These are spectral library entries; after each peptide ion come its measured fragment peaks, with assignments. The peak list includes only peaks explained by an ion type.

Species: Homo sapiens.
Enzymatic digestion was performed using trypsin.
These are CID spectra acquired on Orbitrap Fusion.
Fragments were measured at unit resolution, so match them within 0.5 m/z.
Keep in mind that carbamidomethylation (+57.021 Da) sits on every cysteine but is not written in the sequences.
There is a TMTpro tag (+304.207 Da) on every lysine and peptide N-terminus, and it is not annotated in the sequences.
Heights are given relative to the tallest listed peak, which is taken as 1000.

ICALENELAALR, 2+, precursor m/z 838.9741
(390.32,134) "a1"
(418.32,399) "b1"
(543.45,340) "y5"
(578.24,168) "b2"
(621.52,83) "a3 or y11-18^2"
(649.39,149) "b3"
(672.40,93) "y6"
(762.41,227) "b4"
(786.50,395) "y7"
(787.43,89) "y7 13C"
(891.56,269) "b5"
(915.52,214) "y8"
(987.75,69) "b6-18"
(1005.55,133) "b6"
(1028.68,229) "y9"
(1099.65,236) "y10"
(1100.68,86) "y10 13C"
(1134.66,370) "b7"
(1135.63,65) "b7 13C"
(1242.73,110) "y11-17"
(1247.70,125) "b8"
(1259.70,1000) "y11"
(1260.70,326) "y11 13C"
(1318.78,140) "b9"
(1389.89,153) "b10"
(1502.88,135) "b11"
Probability correct: 99%

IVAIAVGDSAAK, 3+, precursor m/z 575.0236
(436.30,186) "b6^2"
(451.31,387) "y1"
(452.31,53) "y1 13C"
(464.84,60) "b7^2"
(476.39,24) "y7^2"
(522.37,664) "y2"
(523.41,153) "y2 13C"
(556.94,93) "b9-18^2"
(565.95,203) "b9^2"
(592.50,1000) "b10-18^2"
(601.45,285) "b10^2"
(628.04,32) "b11-18^2"
(637.01,679) "b11^2"
(701.57,23) "b4"
(772.54,56) "b5"
(773.57,19) "b5 13C"
Probability correct: 99%

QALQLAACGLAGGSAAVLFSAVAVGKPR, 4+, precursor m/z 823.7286
(381.35,39) "y4^2"
(465.41,90) "b6^2"
(500.83,186) "b7^2"
(515.96,58) "y7^2"
(595.19,106) "y9^2"
(666.11,554) "b10^2"
(668.57,279) "y10^2"
(701.59,645) "b11^2"
(724.93,64) "y11^2"
(745.34,49) "b4"
(774.72,212) "y12^2"
(801.95,71) "b14^2"
(810.20,288) "y13^2"
(845.69,258) "y14^2"
(889.42,218) "y15^2"
(917.88,582) "y16^2"
(929.68,61) "b6"
(946.33,1000) "y17^2"
(979.42,218) "b18^2"
(981.88,441) "y18^2"
(1000.80,106) "b7"
(1038.28,64) "y19^2"
(1053.02,95) "b19^2"
(1066.80,97) "y20^2"
(1266.69,107) "b24^2"
Probability correct: 99%

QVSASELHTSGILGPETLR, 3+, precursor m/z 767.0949
(615.32,313) "y5"
(629.58,540) "b9^2"
(641.08,332) "y12^2"
(672.49,950) "y6"
(673.30,211) "y6 13C"
(692.56,226) "b11-18^2"
(697.42,135) "y13^2"
(749.13,227) "b12-18^2"
(757.84,453) "b12^2"
(761.19,822) "p-18^3"
(785.55,450) "y7"
(786.46,133) "y7 13C"
(805.55,123) "y15^2 or b13-18^2"
(814.66,1000) "b13^2"
(842.99,279) "b14^2"
(906.65,532) "b6"
(955.64,367) "y9"
(1019.65,495) "b7"
(1020.67,202) "b7 13C"
(1042.62,619) "y10"
(1043.59,271) "y10 13C"
(1143.70,513) "y11"
(1144.74,212) "y11 13C"
Probability correct: 99%

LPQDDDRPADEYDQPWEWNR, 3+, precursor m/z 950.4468
(418.27,221) "b1"
(573.21,93) "b7^2"
(714.52,535) "b10^2"
(758.49,109) "b4"
(873.48,328) "b5"
(874.47,130) "b5 13C"
(887.47,113) "y6"
(888.41,64) "y6 13C"
(918.12,1000) "b13^2"
(922.49,70) "y14-18^2"
(931.65,405) "y14^2"
(988.81,484) "y15^2"
(997.41,93) "y7-18"
(998.53,177) "y7-17"
(999.45,109) "y7-17 13C"
(1015.42,499) "y7"
(1016.52,239) "y7 13C"
(1046.63,199) "y16^2"
(1188.24,104) "b17^2"
(1216.85,310) "y19^2"
(1338.44,93) "b19^2"
(1422.64,264) "y10"
(1423.58,205) "y10 13C"
Probability correct: 99%

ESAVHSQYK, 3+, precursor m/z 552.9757
(414.89,311) "b5^2"
(451.39,201) "y1"
(452.35,24) "y1 13C"
(458.17,193) "b6^2"
(483.95,196) "y5^2"
(513.43,229) "b7-18^2"
(522.45,270) "b7^2"
(547.10,1000) "p-18^3"
(592.32,47) "b3"
(614.47,266) "y2"
(615.43,82) "y2 13C"
(691.42,322) "b4"
(692.43,92) "b4 13C"
(742.53,169) "y3"
(743.48,51) "y3 13C"
(828.50,72) "b5"
(829.52,202) "y4"
(830.49,88) "y4 13C"
Probability correct: 99%